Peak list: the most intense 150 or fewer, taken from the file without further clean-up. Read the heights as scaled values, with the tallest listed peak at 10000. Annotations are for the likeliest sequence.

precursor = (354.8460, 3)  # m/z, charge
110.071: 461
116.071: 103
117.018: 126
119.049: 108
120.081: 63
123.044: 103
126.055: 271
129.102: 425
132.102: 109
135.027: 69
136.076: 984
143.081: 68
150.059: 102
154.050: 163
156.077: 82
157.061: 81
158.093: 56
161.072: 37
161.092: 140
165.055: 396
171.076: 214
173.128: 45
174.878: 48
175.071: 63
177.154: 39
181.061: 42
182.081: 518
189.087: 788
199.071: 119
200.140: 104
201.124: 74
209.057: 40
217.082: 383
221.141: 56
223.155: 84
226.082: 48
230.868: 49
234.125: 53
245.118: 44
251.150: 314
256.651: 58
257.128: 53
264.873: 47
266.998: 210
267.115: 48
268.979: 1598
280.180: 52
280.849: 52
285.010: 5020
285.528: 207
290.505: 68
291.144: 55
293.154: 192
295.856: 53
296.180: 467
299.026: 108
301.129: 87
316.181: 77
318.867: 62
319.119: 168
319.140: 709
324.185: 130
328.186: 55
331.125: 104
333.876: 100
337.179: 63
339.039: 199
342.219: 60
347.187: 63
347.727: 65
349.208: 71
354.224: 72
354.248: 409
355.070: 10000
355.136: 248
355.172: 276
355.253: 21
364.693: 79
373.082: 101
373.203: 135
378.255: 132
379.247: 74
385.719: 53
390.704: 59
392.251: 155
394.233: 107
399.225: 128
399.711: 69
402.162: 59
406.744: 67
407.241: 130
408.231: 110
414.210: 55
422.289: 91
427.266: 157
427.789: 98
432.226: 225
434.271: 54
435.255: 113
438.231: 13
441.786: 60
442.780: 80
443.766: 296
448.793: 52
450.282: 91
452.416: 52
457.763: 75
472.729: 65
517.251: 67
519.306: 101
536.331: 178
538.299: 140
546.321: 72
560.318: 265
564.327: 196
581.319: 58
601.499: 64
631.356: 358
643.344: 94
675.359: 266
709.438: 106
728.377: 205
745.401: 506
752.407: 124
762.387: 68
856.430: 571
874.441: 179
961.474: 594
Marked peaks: 110.071 (immonium H), 136.076 (immonium Y), 161.092 (a2), 171.076 (b2-H2O), 182.081 (y1), 189.087 (b2), 301.129 (y2-H2O), 316.181 (y5^2), 319.140 (y2), 331.125 (internal-SEN), 364.693 (y6-NH3^2), 373.203 (y6^2), 379.247 (internal-KLH), 402.162 (internal-SENA), 414.210 (y3-H2O), 427.266 (internal-NAKL), 432.226 (y3), 450.282 (internal-AKLH), 472.729 (y8-NH3^2), 560.318 (y4), 631.356 (y5), 728.377 (y6-NH3), 745.401 (y6), 856.430 (y7-H2O), 874.441 (y7), 961.474 (y8)
Top candidate: TSENAKLHY
P(correct): 0.99
Mods: none | Molecular formula: C46H71N13O16 | Backbone bonds with an ion: 8 of 8 | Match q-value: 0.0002 | Protein's organism: Homo sapiens | Order not fixed by the main ion series: none

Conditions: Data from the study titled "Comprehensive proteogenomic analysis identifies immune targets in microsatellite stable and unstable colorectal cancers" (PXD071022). Sample species: Homo sapiens. Digestion: none; peptides measured without protease treatment. Measured on Orbitrap Ascend.